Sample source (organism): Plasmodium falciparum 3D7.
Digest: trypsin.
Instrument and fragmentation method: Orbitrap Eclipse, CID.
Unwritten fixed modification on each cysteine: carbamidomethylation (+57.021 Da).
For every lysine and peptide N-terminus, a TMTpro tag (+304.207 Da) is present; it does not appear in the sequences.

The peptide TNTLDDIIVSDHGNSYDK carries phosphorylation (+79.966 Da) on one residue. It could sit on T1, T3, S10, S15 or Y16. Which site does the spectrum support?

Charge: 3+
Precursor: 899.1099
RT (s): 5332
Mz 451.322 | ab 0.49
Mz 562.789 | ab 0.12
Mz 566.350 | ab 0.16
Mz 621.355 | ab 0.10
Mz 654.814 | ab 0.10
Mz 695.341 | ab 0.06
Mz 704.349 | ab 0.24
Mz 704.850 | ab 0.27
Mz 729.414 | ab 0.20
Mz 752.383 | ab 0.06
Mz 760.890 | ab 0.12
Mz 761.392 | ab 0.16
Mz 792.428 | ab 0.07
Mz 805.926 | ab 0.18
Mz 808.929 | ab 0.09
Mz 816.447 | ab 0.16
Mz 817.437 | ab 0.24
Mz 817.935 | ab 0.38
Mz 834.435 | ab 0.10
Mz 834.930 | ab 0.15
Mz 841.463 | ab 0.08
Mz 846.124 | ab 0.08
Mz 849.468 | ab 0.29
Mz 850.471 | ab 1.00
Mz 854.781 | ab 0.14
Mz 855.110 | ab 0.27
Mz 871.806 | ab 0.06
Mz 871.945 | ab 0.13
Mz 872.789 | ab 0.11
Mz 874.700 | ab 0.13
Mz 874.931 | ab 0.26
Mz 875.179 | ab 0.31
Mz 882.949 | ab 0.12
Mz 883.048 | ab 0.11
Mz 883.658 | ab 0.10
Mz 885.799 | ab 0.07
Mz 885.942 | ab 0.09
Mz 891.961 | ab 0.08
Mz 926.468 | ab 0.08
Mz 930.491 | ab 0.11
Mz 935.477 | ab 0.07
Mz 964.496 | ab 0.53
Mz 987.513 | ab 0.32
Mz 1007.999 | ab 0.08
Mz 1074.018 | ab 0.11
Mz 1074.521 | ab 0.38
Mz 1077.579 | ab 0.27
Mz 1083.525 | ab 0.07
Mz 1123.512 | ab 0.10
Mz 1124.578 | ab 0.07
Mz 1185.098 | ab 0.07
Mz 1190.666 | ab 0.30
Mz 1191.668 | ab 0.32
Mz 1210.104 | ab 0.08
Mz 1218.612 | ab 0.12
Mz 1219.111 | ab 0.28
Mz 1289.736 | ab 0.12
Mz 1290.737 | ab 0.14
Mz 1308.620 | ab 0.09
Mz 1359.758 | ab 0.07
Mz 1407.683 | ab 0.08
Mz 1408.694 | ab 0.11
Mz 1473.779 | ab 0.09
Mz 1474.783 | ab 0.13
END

The modification is located at S10, i.e. TNTLDDIIVS(ph)DHGNSYDK. y7++ at 562.789, y4+ at 816.447 and y6+ at 987.513 can be matched with the modification on S10, but not with it on S15. The signal assigned to y3+ at 729.414, y4+ at 816.447 and y6+ at 987.513 is compatible with S10 and not with Y16. Checked against b5+ at 849.468, b6+ at 964.496 and b8+ at 1190.666: S10 fits, no fit for T3.

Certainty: confident, 99%
Assignments: y1+ at 451.32 | y7++ at 562.79 | y2+ at 566.35 | b3+ at 621.36 | y9-H3PO4++ at 654.81 | y10-H3PO4++ at 704.35 | y10-H3PO4++ M+1 at 704.85 | y3+ at 729.41 | y11-H3PO4++ at 760.89 | y11-H3PO4++ M+1 at 761.39 | b12-H3PO4++ at 805.93 | y4+ at 816.45 | y12-H3PO4++ at 817.44 | y12-H3PO4++ M+1 at 817.94 | b13-H3PO4++ at 834.44 | b13-H3PO4++ M+1 at 834.93 | b5+ at 849.47 | y5+ at 930.49 | b6+ at 964.50 | y6+ at 987.51 | b17-H3PO4++ at 1074.02 | b7+ at 1077.58 | y7+ at 1124.58 | b8+ at 1190.67 | b8+ M+1 at 1191.67 | b9+ at 1289.74 | b9+ M+1 at 1290.74 | y9-H3PO4+ at 1308.62 | y10-H3PO4+ at 1407.68 | y10-H3PO4+ M+1 at 1408.69 | b11-H3PO4+ at 1473.78 | b11-H3PO4+ M+1 at 1474.78